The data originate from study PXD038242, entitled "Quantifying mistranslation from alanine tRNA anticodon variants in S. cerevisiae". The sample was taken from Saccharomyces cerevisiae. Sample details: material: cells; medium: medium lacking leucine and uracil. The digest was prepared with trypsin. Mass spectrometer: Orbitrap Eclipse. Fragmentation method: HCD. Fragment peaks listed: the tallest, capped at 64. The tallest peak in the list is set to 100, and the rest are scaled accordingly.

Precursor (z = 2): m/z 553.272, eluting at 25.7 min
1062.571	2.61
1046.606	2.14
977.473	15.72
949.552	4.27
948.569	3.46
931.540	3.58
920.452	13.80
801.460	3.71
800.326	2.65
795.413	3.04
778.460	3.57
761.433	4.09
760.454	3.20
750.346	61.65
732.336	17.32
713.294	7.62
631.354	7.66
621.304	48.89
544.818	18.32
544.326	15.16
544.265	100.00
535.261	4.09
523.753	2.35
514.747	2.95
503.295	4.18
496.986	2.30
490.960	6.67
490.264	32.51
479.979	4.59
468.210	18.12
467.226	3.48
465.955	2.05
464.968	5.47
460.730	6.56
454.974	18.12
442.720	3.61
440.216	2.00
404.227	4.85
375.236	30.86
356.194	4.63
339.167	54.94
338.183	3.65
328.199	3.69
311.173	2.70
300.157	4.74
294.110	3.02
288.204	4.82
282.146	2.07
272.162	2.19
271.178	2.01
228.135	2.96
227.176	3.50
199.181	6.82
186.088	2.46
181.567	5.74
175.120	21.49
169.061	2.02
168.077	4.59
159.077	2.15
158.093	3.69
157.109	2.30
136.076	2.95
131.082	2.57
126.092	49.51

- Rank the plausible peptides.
  QGK(ac)EMDSLR
Estimated probability: 0.99
Not ruled out: none close

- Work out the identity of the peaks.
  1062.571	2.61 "n/a"
1046.606	2.14 "n/a"
977.473	15.72 "y8"
949.552	4.27 "n/a"
948.569	3.46 "n/a"
931.540	3.58 "n/a"
920.452	13.80 "y7"
801.460	3.71 "n/a"
800.326	2.65 "b7-H2O"
795.413	3.04 "n/a"
778.460	3.57 "n/a"
761.433	4.09 "n/a"
760.454	3.20 "n/a"
750.346	61.65 "y6"
732.336	17.32 "y6-H2O"
713.294	7.62 "b6-H2O"
631.354	7.66 "n/a"
621.304	48.89 "y5"
544.818	18.32 "n/a"
544.326	15.16 "n/a"
544.265	100.00 "p-H2O++"
535.261	4.09 "n/a"
523.753	2.35 "n/a"
514.747	2.95 "n/a"
503.295	4.18 "n/a"
496.986	2.30 "n/a"
490.960	6.67 "n/a"
490.264	32.51 "y4"
479.979	4.59 "n/a"
468.210	18.12 "b4-NH3"
467.226	3.48 "b4-H2O"
465.955	2.05 "n/a"
464.968	5.47 "n/a"
460.730	6.56 "y7++"
454.974	18.12 "n/a"
442.720	3.61 "n/a"
440.216	2.00 "n/a"
404.227	4.85 "n/a"
375.236	30.86 "y3"
356.194	4.63 "b3"
339.167	54.94 "b3-NH3"
338.183	3.65 "b3-H2O"
328.199	3.69 "a3"
311.173	2.70 "n/a"
300.157	4.74 "internal-K(ac)E"
294.110	3.02 "n/a"
288.204	4.82 "y2"
282.146	2.07 "internal-K(ac)E-H2O"
272.162	2.19 "internal-K(ac)E-CO"
271.178	2.01 "y2-NH3"
228.135	2.96 "internal-GK(ac)"
227.176	3.50 "n/a"
199.181	6.82 "n/a"
186.088	2.46 "b2"
181.567	5.74 "n/a"
175.120	21.49 "y1"
169.061	2.02 "b2-NH3"
168.077	4.59 "b2-H2O"
159.077	2.15 "n/a"
158.093	3.69 "a2"
157.109	2.30 "y1-H2O"
136.076	2.95 "n/a"
131.082	2.57 "n/a"
126.092	49.51 "imm. K(ac)-NH3"